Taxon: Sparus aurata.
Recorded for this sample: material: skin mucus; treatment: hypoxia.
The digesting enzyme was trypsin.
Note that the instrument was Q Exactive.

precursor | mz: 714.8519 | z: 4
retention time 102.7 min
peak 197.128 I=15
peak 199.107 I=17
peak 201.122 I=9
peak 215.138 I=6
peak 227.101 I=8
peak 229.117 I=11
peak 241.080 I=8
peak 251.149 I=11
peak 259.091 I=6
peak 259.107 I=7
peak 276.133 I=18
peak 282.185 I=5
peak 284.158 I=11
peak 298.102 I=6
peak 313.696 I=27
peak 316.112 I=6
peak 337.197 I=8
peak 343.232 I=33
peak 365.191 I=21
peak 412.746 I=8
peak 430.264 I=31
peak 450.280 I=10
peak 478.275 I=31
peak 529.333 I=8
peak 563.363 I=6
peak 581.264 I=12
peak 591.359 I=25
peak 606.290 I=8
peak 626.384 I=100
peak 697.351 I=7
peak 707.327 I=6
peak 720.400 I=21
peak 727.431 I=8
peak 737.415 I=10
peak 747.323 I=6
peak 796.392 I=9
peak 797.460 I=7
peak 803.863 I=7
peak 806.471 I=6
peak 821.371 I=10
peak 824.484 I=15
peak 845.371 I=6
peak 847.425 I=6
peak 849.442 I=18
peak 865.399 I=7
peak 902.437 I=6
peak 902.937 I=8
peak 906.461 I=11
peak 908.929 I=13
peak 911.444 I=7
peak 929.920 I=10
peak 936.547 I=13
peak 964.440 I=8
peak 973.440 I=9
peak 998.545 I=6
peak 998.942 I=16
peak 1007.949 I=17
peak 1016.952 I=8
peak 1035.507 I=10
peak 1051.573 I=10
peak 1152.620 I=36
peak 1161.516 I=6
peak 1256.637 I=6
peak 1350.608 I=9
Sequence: GAVHLLEEGEEADLHEESSPTPVSPVK (confident)
Chemical formula: C123H194N32O46
Monoisotopic mass: 2855.3825 Da
Precursor mass error: -1.4 ppm
Matched intensity: 73%
Bond coverage: 19 of 26
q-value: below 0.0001
Fragment ions:
peak 197.128 I=15 = int(PV)
peak 199.107 I=17 = int(PT)
peak 201.122 I=9 = int(DL-CO)
peak 215.138 I=6 = unknown
peak 227.101 I=8 = unknown
peak 229.117 I=11 = int(DL)
peak 241.080 I=8 = int(EE-H2O)
peak 251.149 I=11 = int(HL)
peak 259.091 I=6 = int(EE)
peak 259.107 I=7 = unknown
peak 276.133 I=18 = unknown
peak 282.185 I=5 = unknown
peak 284.158 I=11 = int(PVS)
peak 298.102 I=6 = int(EEG-H2O)
peak 313.696 I=27 = y6^2
peak 316.112 I=6 = int(EEG)
peak 337.197 I=8 = a4
peak 343.232 I=33 = y3
peak 365.191 I=21 = b4
peak 412.746 I=8 = y8^2
peak 430.264 I=31 = y4
peak 450.280 I=10 = a5
peak 478.275 I=31 = b5
peak 529.333 I=8 = y5
peak 563.363 I=6 = a6
peak 581.264 I=12 = unknown
peak 591.359 I=25 = b6
peak 606.290 I=8 = unknown
peak 626.384 I=100 = y6
peak 697.351 I=7 = y13^2
peak 707.327 I=6 = unknown
peak 720.400 I=21 = b7
peak 727.431 I=8 = y7
peak 737.415 I=10 = unknown
peak 747.323 I=6 = unknown
peak 796.392 I=9 = unknown
peak 797.460 I=7 = unknown
peak 803.863 I=7 = unknown
peak 806.471 I=6 = y8-H2O
peak 821.371 I=10 = unknown
peak 824.484 I=15 = y8
peak 845.371 I=6 = unknown
peak 847.425 I=6 = unknown
peak 849.442 I=18 = b8
peak 865.399 I=7 = b16^2
peak 902.437 I=6 = y17-H2O^2
peak 902.937 I=8 = y17-NH3^2
peak 906.461 I=11 = b9
peak 908.929 I=13 = unknown
peak 911.444 I=7 = y17^2
peak 929.920 I=10 = b17^2
peak 936.547 I=13 = unknown
peak 964.440 I=8 = b18-H2O^2
peak 973.440 I=9 = b18^2
peak 998.545 I=6 = y10
peak 998.942 I=16 = unknown
peak 1007.949 I=17 = b19-H2O^2
peak 1016.952 I=8 = b19^2
peak 1035.507 I=10 = b10
peak 1051.573 I=10 = unknown
peak 1152.620 I=36 = unknown
peak 1161.516 I=6 = unknown
peak 1256.637 I=6 = y12
peak 1350.608 I=9 = b13